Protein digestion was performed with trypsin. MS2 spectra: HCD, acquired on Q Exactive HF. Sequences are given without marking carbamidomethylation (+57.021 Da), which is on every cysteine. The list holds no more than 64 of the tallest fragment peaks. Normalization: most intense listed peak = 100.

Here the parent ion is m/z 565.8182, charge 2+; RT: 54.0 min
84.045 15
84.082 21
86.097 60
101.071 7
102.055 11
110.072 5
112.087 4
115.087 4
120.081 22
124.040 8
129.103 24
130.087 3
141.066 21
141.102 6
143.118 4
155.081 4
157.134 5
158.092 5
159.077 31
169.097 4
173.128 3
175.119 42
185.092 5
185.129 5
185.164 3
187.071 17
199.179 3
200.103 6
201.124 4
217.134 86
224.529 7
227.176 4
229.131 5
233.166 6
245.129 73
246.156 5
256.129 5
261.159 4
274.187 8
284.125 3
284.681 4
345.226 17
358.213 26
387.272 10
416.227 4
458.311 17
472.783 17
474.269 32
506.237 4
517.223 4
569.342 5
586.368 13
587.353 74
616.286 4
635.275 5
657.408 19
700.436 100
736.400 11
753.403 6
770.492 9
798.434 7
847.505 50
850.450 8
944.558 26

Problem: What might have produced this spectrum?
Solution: GEPFLLEVAR
Chance of being right: 0.99
Could also be: none in contention

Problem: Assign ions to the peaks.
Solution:
700.436,y6
217.134,int. PF-CO
587.353,y5
245.129,int. PF
86.097,L/I immonium
847.505,y7
175.119,y1
474.269,y4
159.077,a2
944.558,y8
358.213,int. PFL
120.081,F immonium
472.783,y8++
345.226,y3
187.071,b2
84.045,E-H2O immonium
102.055,E immonium
233.166,int. FL-CO
569.342,y5-H2O
158.092,y1-NH3
246.156,y2
256.129,a3
229.131,y2-NH3
261.159,int. FL
227.176,int. LL
112.087,R-NH3 immonium
199.179,int. LL-CO
284.125,b3

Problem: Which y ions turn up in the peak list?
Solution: y1, y2, y3, y4, y5, y6, y7 and y8.

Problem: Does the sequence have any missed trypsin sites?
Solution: Count: 0.

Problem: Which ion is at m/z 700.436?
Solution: For m/z 700.436, the assignment is y6: the last 6 residues (LLEVAR), charge 1+.